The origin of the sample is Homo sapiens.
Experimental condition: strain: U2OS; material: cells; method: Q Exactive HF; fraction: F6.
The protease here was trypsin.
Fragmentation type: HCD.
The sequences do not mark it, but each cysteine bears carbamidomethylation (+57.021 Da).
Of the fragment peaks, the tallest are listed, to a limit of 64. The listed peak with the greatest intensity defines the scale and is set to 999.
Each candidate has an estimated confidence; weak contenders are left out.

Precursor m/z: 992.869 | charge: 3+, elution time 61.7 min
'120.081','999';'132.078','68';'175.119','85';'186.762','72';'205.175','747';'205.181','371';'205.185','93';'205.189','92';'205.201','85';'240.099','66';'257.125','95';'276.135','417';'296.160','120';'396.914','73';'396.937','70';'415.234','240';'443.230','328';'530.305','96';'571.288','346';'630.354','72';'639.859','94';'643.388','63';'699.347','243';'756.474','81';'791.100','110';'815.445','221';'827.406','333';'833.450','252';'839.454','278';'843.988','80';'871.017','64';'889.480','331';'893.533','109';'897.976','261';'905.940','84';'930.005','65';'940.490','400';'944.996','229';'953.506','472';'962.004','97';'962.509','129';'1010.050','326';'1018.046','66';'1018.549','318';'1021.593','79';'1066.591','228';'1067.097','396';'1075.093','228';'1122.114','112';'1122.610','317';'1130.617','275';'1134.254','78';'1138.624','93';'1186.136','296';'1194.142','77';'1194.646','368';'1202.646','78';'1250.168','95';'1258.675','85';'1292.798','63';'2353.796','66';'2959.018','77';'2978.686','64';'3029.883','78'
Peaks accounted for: 120.081 [imm F] | 175.119 [y1] | 257.125 [internal QQ] | 276.135 [internal FQ] | 296.160 [b3-H2O] | 443.230 [b4-H2O] | 530.305 [y4] | 571.288 [b5-H2O] | 643.388 [y5] | 699.347 [b6-H2O] | 756.474 [y6] | 815.445 [y13-NH3++] | 827.406 [b7-H2O] | 889.480 [y14++] | 893.533 [y7] | 940.490 [b8-H2O] | 944.996 [y15-NH3++] | 953.506 [y15++] | 1010.050 [y16++] | 1021.593 [y8] | 1066.591 [y17++] | 1067.097 [y17++ iso1] | 1122.114 [y18-NH3++] | 1130.617 [y18++] | 1186.136 [y19-NH3++] | 1194.646 [y19++] | 1250.168 [y20-NH3++] | 1258.675 [y20++]
Likeliest peptide: Q(deam)LAFQQQLLQMQQLQQQHLLNLQR
Confidence: strong, 95%
Could also be: none close
Modified residues: deamidation on Q1
Calculated mass: 2975.5763 Da
Intensity explained: 58%
Neutral mass: 2975.585 Da
Order not shown by the fragments: Q1-F4, M11-Q16, N21-Q23